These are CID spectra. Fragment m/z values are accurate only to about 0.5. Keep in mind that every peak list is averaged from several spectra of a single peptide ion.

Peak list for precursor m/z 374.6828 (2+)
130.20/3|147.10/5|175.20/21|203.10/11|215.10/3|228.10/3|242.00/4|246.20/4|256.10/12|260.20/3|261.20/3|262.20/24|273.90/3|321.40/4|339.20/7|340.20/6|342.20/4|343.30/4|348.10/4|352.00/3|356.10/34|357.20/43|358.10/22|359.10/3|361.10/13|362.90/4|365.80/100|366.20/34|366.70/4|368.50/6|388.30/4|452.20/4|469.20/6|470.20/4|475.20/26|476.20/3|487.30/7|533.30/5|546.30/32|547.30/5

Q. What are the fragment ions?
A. 175.20 -> y1, 203.10 -> b2, 246.20 -> a3, 256.10 -> b3-H2O, 262.20 -> y2, 343.30 -> y3-H2O, 361.10 -> y3, 365.80 -> p-H2O²⁺, 388.30 -> b4, 469.20 -> b5-H2O, 475.20 -> y4, 476.20 -> y4 M+1, 487.30 -> b5, 546.30 -> y5, 547.30 -> y5 M+1

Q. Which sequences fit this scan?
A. DSANVSR, probability 0.98

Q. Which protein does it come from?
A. Serine/threonine-protein kinase sck2 (sck2, Q10364), residues 152 to 158.

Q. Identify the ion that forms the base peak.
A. The signal at m/z 365.80 corresponds to p-H2O²⁺, namely the whole peptide after loss of water.

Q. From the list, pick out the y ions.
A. y1, y2, y3, y4 and y5.

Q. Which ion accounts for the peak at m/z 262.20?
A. m/z 262.20 = y2; the last 2 residues (SR), charge 1+.